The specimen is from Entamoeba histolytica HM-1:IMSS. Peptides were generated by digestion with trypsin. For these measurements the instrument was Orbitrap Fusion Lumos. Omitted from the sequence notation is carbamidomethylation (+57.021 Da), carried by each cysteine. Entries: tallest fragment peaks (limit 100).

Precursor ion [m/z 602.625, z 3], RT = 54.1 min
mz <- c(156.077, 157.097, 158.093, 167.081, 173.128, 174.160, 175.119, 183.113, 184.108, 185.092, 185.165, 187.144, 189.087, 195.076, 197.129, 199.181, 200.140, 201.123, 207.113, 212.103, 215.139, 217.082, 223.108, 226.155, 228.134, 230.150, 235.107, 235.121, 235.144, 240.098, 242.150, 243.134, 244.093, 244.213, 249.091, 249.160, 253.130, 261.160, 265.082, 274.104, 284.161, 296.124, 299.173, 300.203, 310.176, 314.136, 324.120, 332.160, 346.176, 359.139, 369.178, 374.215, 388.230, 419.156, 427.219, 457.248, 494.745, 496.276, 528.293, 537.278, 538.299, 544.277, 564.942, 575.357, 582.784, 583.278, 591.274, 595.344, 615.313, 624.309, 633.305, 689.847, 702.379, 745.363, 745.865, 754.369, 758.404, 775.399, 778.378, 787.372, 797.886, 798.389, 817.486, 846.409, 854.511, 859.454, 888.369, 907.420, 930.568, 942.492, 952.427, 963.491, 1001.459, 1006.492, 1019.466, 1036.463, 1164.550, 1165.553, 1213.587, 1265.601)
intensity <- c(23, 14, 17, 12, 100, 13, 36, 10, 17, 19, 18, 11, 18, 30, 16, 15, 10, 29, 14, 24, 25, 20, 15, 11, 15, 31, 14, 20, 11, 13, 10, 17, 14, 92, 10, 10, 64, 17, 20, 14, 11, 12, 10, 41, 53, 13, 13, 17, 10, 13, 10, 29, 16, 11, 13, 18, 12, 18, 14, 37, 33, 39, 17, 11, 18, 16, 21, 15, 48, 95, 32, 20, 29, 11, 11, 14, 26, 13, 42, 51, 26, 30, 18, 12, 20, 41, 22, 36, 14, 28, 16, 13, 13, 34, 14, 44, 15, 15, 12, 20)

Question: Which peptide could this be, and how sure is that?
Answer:
1. NPSEITKEEYASFYK (prob. 0.99)

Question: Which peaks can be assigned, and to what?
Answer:
ion	m/z
a2	184.108
b2-NH3	195.076
b2	212.103
internal PSE-H2O	296.124
y2	310.176
internal PSE	314.136
internal PSEI	427.219
y3	457.248
y4	544.277
y9²⁺	582.784
y5	615.313
y10²⁺	633.305
y11²⁺	689.847
y12-H2O²⁺	745.363
y12-H2O²⁺ M+1	745.865
y12²⁺	754.369
y6	778.378
y13²⁺	797.886
y13²⁺ M+1	798.389
y14²⁺	846.409
y7	907.420
y8	1036.463
y9	1164.550
y9 M+1	1165.553
y10	1265.601